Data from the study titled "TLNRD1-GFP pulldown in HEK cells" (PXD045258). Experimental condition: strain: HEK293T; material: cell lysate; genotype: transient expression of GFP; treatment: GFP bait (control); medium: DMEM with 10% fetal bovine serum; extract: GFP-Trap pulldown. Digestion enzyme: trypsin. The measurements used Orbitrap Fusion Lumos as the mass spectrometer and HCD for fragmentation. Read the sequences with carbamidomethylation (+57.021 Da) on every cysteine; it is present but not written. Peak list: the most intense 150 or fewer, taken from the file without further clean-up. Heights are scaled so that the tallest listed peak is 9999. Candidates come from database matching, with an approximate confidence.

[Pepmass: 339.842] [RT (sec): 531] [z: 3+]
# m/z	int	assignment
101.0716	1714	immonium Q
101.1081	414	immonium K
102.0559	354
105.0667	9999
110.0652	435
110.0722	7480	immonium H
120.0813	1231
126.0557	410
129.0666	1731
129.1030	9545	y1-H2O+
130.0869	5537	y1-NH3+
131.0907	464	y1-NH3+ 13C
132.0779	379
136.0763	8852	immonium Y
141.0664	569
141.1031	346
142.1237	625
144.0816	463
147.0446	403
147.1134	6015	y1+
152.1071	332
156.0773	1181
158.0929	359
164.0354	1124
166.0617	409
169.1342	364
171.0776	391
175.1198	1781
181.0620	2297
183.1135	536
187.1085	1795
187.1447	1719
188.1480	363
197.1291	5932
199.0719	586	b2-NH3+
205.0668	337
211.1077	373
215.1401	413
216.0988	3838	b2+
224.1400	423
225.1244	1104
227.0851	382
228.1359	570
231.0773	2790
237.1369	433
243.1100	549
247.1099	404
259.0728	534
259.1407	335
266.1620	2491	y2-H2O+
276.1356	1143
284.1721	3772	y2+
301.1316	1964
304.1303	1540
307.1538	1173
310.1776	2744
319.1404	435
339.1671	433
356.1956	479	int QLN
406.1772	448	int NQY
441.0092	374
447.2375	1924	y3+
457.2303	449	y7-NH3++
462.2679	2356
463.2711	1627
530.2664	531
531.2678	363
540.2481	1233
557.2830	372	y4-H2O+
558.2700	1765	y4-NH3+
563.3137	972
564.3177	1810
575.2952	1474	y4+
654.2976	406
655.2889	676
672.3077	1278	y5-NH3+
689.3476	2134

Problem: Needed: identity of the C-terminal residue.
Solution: Lysine, i.e. K.

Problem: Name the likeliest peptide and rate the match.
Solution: {"SQLNQYHK": 0.99}

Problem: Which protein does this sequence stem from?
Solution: Protein POF1B (POF1B, Q8WVV4), residues 480 to 487.

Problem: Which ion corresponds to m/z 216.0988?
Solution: Identity of m/z 216.0988: b2+ - the first 2 residues (SQ), charge 1+.

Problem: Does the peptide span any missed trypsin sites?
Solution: No, none.